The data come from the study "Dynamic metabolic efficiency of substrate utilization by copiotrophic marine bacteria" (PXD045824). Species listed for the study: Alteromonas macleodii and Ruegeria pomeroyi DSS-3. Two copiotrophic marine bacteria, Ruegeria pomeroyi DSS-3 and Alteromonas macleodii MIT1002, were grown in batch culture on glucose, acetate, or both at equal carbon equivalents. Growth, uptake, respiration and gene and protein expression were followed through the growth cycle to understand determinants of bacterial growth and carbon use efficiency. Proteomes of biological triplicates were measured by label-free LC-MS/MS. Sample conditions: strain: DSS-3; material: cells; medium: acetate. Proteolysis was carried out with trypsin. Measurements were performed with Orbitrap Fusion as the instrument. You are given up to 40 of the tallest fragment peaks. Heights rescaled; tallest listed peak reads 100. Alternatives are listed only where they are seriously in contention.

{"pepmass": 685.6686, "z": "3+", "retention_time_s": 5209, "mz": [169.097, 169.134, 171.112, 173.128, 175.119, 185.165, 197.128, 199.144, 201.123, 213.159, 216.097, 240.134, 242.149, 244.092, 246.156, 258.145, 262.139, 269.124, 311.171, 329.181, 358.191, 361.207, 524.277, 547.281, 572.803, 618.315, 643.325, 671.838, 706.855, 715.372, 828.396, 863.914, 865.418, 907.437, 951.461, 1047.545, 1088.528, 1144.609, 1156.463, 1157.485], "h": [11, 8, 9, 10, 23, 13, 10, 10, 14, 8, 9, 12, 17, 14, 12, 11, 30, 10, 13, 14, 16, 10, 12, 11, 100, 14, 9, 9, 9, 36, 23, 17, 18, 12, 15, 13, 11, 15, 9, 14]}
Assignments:
216.097  int SAG
240.134  int GLS-H2O
242.149  b3
244.092  int GGE
258.145  int GLS
262.139  y2
311.171  b4-H2O
329.181  b4
361.207  y3
706.855  y14++
828.396  y17++
863.914  y18++
907.437  y19++
951.461  y9
1088.528  y10
Assignment: AGLSAGGEAGPVHSAGMMLVDK (0.90)
Elemental formula: C86H143N25O29S2; Calculated mass: 2053.9925 Da; Precursor error: -4.1 ppm; Intensity explained: 34%; Backbone bonds with an ion: 8 of 21; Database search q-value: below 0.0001; Protein match: Major pilin protein fimA (SPO3679, Q5LM84); Species: Ruegeria pomeroyi; Order not fixed by the main ion series: A1-L3, G6-E8, A9-V12, S14-L19, D21-K22